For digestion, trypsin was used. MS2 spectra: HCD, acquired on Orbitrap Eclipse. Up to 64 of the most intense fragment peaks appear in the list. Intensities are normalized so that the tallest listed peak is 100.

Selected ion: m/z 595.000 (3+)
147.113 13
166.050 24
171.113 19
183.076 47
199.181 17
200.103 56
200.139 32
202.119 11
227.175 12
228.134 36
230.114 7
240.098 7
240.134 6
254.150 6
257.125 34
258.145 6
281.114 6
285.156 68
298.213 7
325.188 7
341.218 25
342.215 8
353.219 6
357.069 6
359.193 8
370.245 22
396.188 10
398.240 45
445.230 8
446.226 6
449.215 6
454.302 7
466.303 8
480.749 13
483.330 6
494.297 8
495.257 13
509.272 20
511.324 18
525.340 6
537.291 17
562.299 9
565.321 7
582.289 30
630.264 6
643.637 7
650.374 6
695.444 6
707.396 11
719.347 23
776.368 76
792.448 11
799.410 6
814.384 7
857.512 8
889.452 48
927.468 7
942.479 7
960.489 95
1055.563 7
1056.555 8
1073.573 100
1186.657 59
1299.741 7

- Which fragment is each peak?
  y1 = 147.11; y4 = 495.26; y5 = 582.29; y6 = 719.35; y7 = 776.37; y8 = 889.45; y8 2+ = 445.23; y9 = 960.49; y9 2+ = 480.75; y10 = 1073.57; y10 2+ = 537.29; y11 = 1186.66; y12 = 1299.74; y12 2+ = 650.37; y13 2+ = 707.40; y15 2+ = 792.45; b2 = 200.10; b3 = 257.13; y2-NH3 = 258.15; y9-H2O = 942.48; y10-H2O = 1055.56; y10-NH3 = 1056.56; b2-NH3 = 183.08; b3-NH3 = 240.10; int(GI) = 171.11; int(II-CO) = 199.18; int(IN-CO) = 200.14; int(II) = 227.18; int(IN) = 228.13; int(GIN) = 285.16; int(IIA) = 298.21; int(INI) = 341.22; int(GINI) = 398.24; int(INII) = 454.30

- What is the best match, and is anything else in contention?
  AQGINIIIALGHSGYQK 0.99

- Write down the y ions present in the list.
  y1, y4, y5, y6, y7, y8, y9, y10, y11, y12, y13 and y15.